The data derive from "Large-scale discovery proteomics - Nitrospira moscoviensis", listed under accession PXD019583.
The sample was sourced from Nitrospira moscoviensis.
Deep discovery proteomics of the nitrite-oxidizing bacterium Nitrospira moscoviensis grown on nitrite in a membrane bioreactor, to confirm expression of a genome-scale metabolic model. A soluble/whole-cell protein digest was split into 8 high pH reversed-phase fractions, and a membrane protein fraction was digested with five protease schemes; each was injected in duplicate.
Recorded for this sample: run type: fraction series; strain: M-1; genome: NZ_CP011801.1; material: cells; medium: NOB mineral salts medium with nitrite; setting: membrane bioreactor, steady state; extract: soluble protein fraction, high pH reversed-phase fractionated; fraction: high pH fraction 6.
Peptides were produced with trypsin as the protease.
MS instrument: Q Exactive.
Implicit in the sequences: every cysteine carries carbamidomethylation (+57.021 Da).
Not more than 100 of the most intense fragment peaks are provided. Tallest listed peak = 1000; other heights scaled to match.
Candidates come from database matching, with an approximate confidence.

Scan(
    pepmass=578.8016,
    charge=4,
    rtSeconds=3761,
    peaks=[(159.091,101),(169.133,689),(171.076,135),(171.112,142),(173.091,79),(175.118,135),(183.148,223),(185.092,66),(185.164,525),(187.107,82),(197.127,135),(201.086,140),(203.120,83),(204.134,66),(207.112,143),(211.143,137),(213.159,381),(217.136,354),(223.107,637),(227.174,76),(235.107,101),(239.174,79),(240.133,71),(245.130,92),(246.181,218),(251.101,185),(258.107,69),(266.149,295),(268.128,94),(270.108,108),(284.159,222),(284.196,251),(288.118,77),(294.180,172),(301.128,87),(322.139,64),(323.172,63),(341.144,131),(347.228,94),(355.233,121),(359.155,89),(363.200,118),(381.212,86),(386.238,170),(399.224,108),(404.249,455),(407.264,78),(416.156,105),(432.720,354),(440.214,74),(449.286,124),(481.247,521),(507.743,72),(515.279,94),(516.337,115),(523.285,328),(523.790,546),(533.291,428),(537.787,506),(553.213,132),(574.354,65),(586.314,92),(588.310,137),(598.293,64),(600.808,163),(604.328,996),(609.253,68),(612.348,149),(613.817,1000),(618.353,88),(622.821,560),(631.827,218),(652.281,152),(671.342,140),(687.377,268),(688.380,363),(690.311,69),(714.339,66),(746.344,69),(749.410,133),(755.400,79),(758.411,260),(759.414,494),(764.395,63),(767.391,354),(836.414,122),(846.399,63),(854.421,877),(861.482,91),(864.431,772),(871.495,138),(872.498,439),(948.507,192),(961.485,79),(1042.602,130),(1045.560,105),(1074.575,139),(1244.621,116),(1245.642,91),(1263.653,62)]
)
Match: LVVHYHDPLTSPVSYAEGTVK [99%]
Modified residues: none
Formula: C106H162N26O32
Explained intensity: 60%
Cleavages seen: 16 of 20
Protein match: Uncharacterized protein (NITMOv2_4591, A0A0K2GJ39)
Protein positions: 188-208
Taxon: Nitrospira moscoviensis
Measured neutral mass: 2311.177 Da
Explained peaks: PV-CO internal at 169.133; AE-CO internal at 173.091; PL-CO internal at 183.148; SP internal at 185.092; a2 at 185.164; VS internal at 187.107; PV internal at 197.127; AE internal at 201.086; YA-CO internal at 207.112; PL internal at 211.143; b2 at 213.159; SY-CO internal at 223.107; YA internal at 235.107; y2 at 246.181; SY internal at 251.101; AEG internal at 258.107; SPV-H2O internal at 266.149; EGT-H2O internal at 270.108; SPV internal at 284.159; EGT internal at 288.118; HY internal at 301.128; SYA internal at 322.139; y3 at 347.228; AEGT internal at 359.155; y4-H2O at 386.238; PLTS internal at 399.224; y4 at 404.249; YHD internal at 416.156; b7^2 at 432.720; b4 at 449.286; b8^2 at 481.247; y5-H2O at 515.279; y5 at 533.291; b9^2 at 537.787; HYHD internal at 553.213; y6-H2O at 586.314; b10^2 at 588.310; y6 at 604.328; b5 at 612.348; b11-H2O^2 at 622.821; b11^2 at 631.827; b12-H2O^2 at 671.342; b6 at 749.410; b14-H2O^2 at 764.395; y7 at 767.391; y8-H2O at 836.414; y8 at 854.421; b7 at 864.431; b8 at 961.485; b9 at 1074.575